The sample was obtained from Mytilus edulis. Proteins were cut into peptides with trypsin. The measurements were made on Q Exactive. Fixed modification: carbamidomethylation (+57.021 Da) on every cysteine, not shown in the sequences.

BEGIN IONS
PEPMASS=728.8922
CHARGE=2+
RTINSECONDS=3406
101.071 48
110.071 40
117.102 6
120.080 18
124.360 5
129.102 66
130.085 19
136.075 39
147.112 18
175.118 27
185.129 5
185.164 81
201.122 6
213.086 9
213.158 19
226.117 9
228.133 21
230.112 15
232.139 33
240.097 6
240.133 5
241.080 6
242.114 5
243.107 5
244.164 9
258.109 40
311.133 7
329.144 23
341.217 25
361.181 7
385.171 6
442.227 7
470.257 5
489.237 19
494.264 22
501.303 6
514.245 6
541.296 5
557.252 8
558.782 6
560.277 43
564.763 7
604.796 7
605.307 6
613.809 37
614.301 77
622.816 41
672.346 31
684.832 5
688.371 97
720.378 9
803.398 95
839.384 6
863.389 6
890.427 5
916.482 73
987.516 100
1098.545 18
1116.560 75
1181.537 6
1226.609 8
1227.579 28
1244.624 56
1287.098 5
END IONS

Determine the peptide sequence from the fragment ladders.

From precursor m/z 728.8922 and charge 2+, the neutral mass comes to 1455.770 Da.

y series, reading in from the C-terminus, initial value water plus a proton (19.018):
y1 175.118: +156.100 = R
y2 232.139: +57.021 = G
y3 361.181: +129.042 = E
y4 489.237: +128.056 = Q
y5 560.277: +71.040 = A
y6 688.371: +128.094 = K
y7 803.398: +115.027 = D
y8 916.482: +113.084 = L/I
y9 987.516: +71.034 = A
y10 1116.560: +129.044 = E
y11 1244.624: +128.064 = Q
Whole peptide (MH+) minus the last y ion: 212.15 = a gap that may be L/I + V (this step gives no order)

From the N-terminus, the b series, with one proton (1.007) as its origin:
b2 213.158: +212.151 = a gap that may be L/I + V (this step gives no order)
b3 341.217: +128.059 = Q
b4 470.257: +129.040 = E
b5 541.296: +71.039 = A

Partial sequence: <gap 212.151>QEALDKAQEGR. L stands for leucine or isoleucine, which have the same mass.

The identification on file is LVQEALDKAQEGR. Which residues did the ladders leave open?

212.151 = LV (calculated 212.152)
Peptide mass: 1455.768 Da (calculated).

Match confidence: 99%
Fragment matches:
y1: 175.118
y2: 232.139
y3: 361.181
y4: 489.237
y5: 560.277
y6: 688.371
y7: 803.398
y8: 916.482
y9: 987.516
y9++: 494.264
y10: 1116.560
y10++: 558.782
y11: 1244.624
y11++: 622.816
y12++: 672.346
b2: 213.158
b3: 341.217
b4: 470.257
b5: 541.296
y10-H2O: 1098.545
y11-H2O: 1226.609
y11-NH3: 1227.579
y11-H2O++: 613.809
y11-NH3++: 614.301
a2: 185.164
precursor-NH3++: 720.378
internal-AL: 185.129
internal-VQ: 228.133
internal-QE-CO: 230.112
internal-QE-H2O: 240.097
internal-QE: 258.109
internal-QEA-H2O: 311.133
internal-QEA: 329.144
internal-QEAL: 442.227
imm(Q): 101.071